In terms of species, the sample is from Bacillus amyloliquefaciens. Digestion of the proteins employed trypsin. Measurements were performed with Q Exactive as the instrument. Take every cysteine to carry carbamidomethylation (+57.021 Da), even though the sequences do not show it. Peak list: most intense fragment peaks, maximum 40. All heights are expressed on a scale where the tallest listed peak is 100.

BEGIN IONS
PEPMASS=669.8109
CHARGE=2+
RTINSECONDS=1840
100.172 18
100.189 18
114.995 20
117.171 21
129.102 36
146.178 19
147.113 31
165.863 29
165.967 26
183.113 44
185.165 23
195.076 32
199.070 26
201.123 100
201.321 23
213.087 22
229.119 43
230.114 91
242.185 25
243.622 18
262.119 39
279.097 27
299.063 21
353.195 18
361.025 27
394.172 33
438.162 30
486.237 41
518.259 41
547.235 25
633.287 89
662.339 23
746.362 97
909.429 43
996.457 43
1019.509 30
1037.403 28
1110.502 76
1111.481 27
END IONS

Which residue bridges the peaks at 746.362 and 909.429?
A difference of 163.067 is observed; it matches tyrosine (Y), residue mass 163.063.

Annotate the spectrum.
129.102 = y1-18, 147.113 = y1, 201.123 = a2, 229.119 = b2, 518.259 = y4, 547.235 = y9-17^2, 633.287 = y5, 746.362 = y6, 909.429 = y7, 996.457 = y8, 1110.502 = y9

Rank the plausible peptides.
EVNSYLDDQQK, probability 99%

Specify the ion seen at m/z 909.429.
Ion y7 is the peak at m/z 909.429: the last 7 residues (YLDDQQK), charge 1+.

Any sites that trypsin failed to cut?
None were missed.

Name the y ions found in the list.
y1, y4, y5, y6, y7, y8 and y9.

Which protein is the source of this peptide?
Endolytic transglycosylase MltG (PV946_02525, A0AAP3YBJ2), residues 46 to 56.